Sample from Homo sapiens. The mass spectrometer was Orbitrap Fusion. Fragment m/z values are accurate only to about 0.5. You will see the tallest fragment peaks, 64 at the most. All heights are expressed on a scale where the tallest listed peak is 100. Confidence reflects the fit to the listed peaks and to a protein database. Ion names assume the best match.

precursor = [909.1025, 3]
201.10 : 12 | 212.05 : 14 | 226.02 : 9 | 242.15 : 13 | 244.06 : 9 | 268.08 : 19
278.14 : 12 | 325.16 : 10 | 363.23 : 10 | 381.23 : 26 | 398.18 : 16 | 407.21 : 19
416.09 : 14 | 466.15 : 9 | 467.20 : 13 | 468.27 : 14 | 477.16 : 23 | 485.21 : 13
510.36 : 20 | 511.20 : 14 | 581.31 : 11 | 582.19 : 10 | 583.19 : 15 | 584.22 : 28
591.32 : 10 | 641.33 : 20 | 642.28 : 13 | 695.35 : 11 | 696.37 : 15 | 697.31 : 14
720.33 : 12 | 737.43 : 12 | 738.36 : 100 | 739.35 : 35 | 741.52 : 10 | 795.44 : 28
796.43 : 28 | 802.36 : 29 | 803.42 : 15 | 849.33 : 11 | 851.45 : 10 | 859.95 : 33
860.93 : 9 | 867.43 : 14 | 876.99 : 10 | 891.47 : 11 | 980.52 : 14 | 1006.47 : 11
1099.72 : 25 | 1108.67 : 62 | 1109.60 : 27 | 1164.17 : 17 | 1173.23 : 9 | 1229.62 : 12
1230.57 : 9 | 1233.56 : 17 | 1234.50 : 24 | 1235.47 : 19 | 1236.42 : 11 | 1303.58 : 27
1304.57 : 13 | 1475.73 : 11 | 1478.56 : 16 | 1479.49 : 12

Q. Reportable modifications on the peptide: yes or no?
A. Reportable modification: yes; a heavy SILAC label on K2, a heavy SILAC label on K14 and a heavy SILAC label on K25.

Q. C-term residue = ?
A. Lysine, i.e. K.

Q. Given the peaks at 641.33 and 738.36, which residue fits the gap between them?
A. Between the peaks lies a gap of 97.03, matching proline (P), for which the residue mass is 97.05.

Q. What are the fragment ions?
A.
242.15: y_2
268.08: b_2
325.16: y_3-H2O
363.23: b_3-H2O
381.23: b_3
510.36: b_4
584.22: y_6
641.33: y_7
720.33: y_8-H2O
738.36: y_8
739.35: y_8 iso1
867.43: y_9
891.47: b_8
980.52: y_10
1108.67: y_21^2
1173.23: y_22^2
1229.62: y_23^2
1233.56: b_11-NH3 or b_23-H2O^2
1475.73: y_14

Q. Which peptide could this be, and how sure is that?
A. MK(+8)LEPNLGEDDEDK(+8)DLEPGPSGTSK(+8), confident, 99%

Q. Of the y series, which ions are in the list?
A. y2, y6, y7, y8, y9, y10, y14, y21, y22 and y23.

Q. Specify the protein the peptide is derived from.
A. Symplekin (SYMPK, Q92797), residues 360 to 384.